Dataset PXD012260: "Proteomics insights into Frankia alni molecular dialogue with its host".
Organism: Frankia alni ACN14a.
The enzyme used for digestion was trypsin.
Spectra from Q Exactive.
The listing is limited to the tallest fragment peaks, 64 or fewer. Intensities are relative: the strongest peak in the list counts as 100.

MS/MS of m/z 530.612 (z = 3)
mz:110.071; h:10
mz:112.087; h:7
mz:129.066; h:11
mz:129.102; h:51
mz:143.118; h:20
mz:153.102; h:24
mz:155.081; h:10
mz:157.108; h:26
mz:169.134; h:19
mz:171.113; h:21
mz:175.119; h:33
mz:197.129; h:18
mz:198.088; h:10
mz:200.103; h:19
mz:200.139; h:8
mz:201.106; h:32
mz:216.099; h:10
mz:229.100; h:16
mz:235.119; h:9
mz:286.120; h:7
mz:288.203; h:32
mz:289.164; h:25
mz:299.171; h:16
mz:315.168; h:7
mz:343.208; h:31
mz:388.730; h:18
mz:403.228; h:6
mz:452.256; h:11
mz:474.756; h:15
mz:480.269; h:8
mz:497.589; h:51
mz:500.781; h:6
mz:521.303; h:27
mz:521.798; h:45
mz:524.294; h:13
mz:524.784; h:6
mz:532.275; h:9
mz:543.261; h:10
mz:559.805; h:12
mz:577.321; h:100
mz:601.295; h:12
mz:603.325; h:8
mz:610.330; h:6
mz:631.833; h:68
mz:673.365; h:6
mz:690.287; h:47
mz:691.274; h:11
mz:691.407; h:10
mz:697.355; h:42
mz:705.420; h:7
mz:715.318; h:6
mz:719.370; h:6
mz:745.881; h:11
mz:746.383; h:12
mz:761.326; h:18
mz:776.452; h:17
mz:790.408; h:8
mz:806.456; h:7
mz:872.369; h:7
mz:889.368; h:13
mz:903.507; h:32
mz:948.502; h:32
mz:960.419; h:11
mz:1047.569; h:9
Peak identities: imm(H) = 110.07, imm(R-NH3) = 112.09, int(AV-CO) = 143.12, y1-H2O = 157.11, a2 = 169.13, int(AV) = 171.11, y1 = 175.12, b2 = 197.13, int(GSA-H2O) = 198.09, int(AK) = 200.14, int(PM-CO) = 201.11, int(GSA) = 216.10, int(PM) = 229.10, int(PH) = 235.12, int(PMG) = 286.12, y5^2+ = 289.16, int(DAK) = 315.17, y3 = 343.21, y7^2+ = 388.73, y9^2+ = 474.76, y4 = 480.27, y15^3+ = 497.59, y10^2+ = 524.29, b6 = 543.26, y11^2+ = 559.81, y5 = 577.32, y12^2+ = 603.33, y13^2+ = 631.83, y14^2+ = 697.36, y6 = 705.42, y15^2+ = 745.88, y15^2+ isotope = 746.38, y7 = 776.45, y9 = 948.50, y10 = 1047.57
Best hit: VPMGSAVGDAKPHPAR (0.99)
Modifications: none
Theoretical neutral mass: 1588.8144 Da
Matched intensity: 61%
Bond coverage: 13 of 15
From protein: 3-ketoacyl-CoA thiolase (Thiolase I, acetyl-CoA transferase), in complex with FadB (fadA, Q0REJ4)
Organism: Frankia alni
Precursor neutral mass: 1588.814 Da